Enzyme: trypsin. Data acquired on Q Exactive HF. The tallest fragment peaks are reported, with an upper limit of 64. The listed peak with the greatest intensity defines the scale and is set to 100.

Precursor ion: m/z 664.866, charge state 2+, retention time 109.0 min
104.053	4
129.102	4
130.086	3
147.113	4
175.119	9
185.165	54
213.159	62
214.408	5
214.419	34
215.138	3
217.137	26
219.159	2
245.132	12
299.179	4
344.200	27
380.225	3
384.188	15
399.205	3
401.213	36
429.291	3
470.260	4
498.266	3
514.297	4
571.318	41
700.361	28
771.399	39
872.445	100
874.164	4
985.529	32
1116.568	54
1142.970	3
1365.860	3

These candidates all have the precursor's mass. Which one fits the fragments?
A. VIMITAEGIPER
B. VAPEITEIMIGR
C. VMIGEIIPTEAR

A

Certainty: 99%
Matched peaks:
ion	m/z
Imm-M	104.05
y_1	175.12
a_2	185.17
b_2	213.16
int IT	215.14
int IM-28	217.14
int IM	245.13
b_3	344.20
y_3-17	384.19
y_3	401.21
y_4	514.30
y_5	571.32
y_6	700.36
y_7	771.40
y_8	872.45
y_9	985.53
y_10	1116.57